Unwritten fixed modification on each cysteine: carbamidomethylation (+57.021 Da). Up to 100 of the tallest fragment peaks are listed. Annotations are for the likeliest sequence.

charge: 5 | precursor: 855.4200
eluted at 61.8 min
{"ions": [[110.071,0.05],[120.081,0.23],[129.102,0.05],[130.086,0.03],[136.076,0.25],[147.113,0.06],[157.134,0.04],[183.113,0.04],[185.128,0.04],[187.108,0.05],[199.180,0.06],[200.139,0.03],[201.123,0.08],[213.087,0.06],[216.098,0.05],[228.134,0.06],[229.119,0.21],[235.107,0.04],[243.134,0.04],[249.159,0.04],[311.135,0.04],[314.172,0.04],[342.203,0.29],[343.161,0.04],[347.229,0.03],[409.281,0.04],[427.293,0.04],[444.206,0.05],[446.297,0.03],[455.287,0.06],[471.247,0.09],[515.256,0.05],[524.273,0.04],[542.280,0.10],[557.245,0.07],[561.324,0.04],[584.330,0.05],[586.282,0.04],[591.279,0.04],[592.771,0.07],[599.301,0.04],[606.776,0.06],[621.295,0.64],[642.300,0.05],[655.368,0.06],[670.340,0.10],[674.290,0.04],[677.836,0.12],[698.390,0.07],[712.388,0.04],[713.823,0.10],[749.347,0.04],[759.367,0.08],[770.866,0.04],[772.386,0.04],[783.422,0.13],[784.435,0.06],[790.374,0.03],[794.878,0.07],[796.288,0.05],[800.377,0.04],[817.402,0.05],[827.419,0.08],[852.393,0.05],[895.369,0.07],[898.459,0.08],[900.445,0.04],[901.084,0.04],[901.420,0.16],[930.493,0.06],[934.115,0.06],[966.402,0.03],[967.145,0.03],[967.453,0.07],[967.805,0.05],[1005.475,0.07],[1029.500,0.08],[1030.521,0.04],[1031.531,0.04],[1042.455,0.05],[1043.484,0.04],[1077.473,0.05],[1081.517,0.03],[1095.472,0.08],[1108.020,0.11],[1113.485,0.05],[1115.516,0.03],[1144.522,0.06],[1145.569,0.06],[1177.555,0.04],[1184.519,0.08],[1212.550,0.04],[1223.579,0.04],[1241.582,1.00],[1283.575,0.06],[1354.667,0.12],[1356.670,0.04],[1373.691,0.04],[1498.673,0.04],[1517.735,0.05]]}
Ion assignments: y1 = 147.113 | y3 = 347.229 | y4 = 446.297 | y5 = 561.324 | y6 = 698.390 | y7 = 827.419 | y8 = 898.459 | y9 = 1029.500 | y9 2+ = 515.256 | y10 = 1144.522 | y11 = 1241.582 | y11 2+ = 621.295 | y12 = 1354.667 | y12 2+ = 677.836 | y13 = 1517.735 | y13 2+ = 759.367 | y14 2+ = 794.878 | y20 2+ = 1108.020 | y24 3+ = 901.084 | y25 3+ = 934.115 | y27 3+ = 1005.475 | b2 = 229.119 | b3 = 342.203 | b4 = 455.287 | b5 = 584.330 | b6 = 655.368 | b7 = 712.388 | b8 = 783.422 | b9 = 930.493 | b10 = 1031.531 | b11 = 1145.569 | b13 = 1373.691 | y1-H2O = 129.102 | y1-NH3 = 130.086 | y11-H2O = 1223.579 | b13-NH3 = 1356.670 | a2 = 201.123 | a4 = 427.293 | int NL-CO = 200.139 | int PD = 213.087 | int TN = 216.098 | int NL = 228.134 | int AY = 235.107 | int IE = 243.134 | int IEA = 314.172 | int NLD = 343.161 | int TNLD = 444.206 | int DLIE = 471.247 | imm H = 110.071 | imm F = 120.081 | imm Y = 136.076 | y24 3+ 13C = 901.420
Assignment: IDLIEAGAFTNLDVVFMAHPSQENAAYLPDMAEHDVTVK selected as M+1 (confidence 90%)
Matched intensity: 70%
Organism: Homo sapiens
Precursor neutral mass: 4272.064 Da (M+1 peak)
Order not shown by the fragments: I1-D2, F16-H19, P20-A25, T37-V38

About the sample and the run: The sample originates from Homo sapiens. The protein sample was treated with trypsin for digestion. The method of fragmentation was HCD.